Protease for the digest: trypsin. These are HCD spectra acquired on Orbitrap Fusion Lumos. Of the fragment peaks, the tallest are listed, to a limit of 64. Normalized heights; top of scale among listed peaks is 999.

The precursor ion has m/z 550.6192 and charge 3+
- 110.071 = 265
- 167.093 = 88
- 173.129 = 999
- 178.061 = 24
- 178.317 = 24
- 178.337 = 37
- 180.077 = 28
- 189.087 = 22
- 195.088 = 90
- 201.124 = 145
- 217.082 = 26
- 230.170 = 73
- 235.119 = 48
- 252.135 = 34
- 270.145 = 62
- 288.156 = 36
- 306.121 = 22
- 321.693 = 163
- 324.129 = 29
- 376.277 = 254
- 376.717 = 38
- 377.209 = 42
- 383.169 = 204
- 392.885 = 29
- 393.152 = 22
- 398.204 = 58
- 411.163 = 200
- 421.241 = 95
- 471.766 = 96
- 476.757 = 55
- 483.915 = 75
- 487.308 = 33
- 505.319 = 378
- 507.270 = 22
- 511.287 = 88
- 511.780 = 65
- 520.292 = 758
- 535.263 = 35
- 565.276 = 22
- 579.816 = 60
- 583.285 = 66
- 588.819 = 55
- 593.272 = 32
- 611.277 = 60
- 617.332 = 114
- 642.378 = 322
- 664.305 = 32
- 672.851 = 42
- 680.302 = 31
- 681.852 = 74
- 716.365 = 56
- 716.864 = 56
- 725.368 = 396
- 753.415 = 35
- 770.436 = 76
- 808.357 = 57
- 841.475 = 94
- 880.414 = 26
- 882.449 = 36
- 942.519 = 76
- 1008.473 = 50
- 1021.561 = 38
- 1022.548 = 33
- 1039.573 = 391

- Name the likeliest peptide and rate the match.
  SLSEGHPTAQHEK(+229.16)
Match confidence: confident, 99%

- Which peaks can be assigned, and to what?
  Imm-H = 110.071; internal-GH-CO = 167.093; a2 = 173.129; internal-SE-CO = 189.087; internal-GH = 195.088; b2 = 201.124; internal-SE = 217.082; whole tag = 230.170; internal-HP = 235.119; b3-H2O = 270.145; b3 = 288.156; internal-EGH-H2O = 306.121; y3^2+ = 321.693; internal-EGH = 324.129; y1 = 376.277; y4-H2O^2+ = 376.717; y4-NH3^2+ = 377.209; internal-PTAQ = 398.204; internal-SEGH = 411.163; y5^2+ = 421.241; y6^2+ = 471.766; y11^3+ = 483.915; y2-H2O = 487.308; y2 = 505.319; y7-H2O^2+ = 511.287; y7-NH3^2+ = 511.780; y7^2+ = 520.292; internal-PTAQH = 535.263; y8-H2O^2+ = 579.816; a6 = 583.285; y8^2+ = 588.819; b6-H2O = 593.272; b6 = 611.277; y9^2+ = 617.332; y3 = 642.378; internal-PTAQHE = 664.305; y10-H2O^2+ = 672.851; y10^2+ = 681.852; y11-H2O^2+ = 716.365; y11-H2O^2+ isotope = 716.864; y11^2+ = 725.368; y4-NH3 = 753.415; y4 = 770.436; y5 = 841.475; b9 = 880.414; y6 = 942.519; b10 = 1008.473; y7-H2O = 1021.561; y7-NH3 = 1022.548; y7 = 1039.573